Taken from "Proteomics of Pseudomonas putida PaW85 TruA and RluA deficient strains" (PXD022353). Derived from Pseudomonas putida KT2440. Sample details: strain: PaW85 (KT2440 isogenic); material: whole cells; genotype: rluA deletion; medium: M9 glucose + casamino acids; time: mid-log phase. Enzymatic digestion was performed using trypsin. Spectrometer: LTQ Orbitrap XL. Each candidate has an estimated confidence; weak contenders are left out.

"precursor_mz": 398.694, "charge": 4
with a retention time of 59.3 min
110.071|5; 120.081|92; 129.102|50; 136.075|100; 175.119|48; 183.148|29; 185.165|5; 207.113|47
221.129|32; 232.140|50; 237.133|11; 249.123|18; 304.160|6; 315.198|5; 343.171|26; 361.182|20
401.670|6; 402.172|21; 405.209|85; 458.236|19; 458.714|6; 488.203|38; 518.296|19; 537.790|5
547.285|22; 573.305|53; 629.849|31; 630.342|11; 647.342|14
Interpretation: VHDC(+57.02)YGKDVITER (99%)
Molecular formula: C67H106N20O23S; Calculated mass: 1590.7460 Da; Matched intensity: 36%; Cleavages seen: 6 of 12; Precursor neutral mass: 1590.747 Da
Peak assignments: 136.075 imm(Y); 405.209 y3; 175.119 y1; 488.203 b8²⁺; 518.296 y4; 237.133 b2; 304.160 y2; 110.071 imm(H)